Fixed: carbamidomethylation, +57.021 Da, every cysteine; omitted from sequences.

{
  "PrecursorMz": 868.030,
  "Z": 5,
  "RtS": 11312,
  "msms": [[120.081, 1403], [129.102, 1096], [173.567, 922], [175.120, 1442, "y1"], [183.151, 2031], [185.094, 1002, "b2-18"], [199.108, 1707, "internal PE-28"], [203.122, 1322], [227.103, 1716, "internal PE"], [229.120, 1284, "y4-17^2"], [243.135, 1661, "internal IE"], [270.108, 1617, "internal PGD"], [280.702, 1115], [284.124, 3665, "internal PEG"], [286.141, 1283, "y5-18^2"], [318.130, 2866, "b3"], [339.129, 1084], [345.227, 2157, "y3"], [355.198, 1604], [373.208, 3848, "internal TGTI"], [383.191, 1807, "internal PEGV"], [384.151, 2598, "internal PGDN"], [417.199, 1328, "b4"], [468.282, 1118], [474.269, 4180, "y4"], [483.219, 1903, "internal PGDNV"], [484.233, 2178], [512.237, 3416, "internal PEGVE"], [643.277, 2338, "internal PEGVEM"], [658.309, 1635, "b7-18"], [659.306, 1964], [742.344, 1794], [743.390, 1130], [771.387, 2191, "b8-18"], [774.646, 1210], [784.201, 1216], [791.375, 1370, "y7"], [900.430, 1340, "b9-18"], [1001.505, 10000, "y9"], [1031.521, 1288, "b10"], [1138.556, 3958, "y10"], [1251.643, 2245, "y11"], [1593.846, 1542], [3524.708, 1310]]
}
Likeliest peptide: TTDVTGTIELPEGVEMVMPGDNVNMIVELIHPIAMDEGLR
Confidence in the match: 0.90
Other possibilities: none in contention
Modified residues: none
Theoretical neutral mass: 4335.1147 Da
Matched intensity: 73%
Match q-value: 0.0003
Protein match: Elongation factor Tu (tufB, B4F1I0)
Location: 335-374
Neutral mass: 4335.114 Da
Residues the ladder does not order: T1-D3, T5-L10, P11-L29, P32-I33, A34-D36, G38-L39

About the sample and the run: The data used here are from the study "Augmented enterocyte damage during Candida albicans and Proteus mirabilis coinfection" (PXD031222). Organisms in this study: Candida albicans and Proteus mirabilis HI4320. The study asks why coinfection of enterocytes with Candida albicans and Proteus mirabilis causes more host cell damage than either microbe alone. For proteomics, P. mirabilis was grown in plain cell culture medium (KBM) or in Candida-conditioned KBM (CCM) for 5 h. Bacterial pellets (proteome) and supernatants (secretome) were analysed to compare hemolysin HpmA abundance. Sample details: strain: HI4320; medium: KBM cell culture medium; treatment: none (unconditioned medium); time: 5 h. The digest was prepared with trypsin. Data acquired on Q Exactive HF.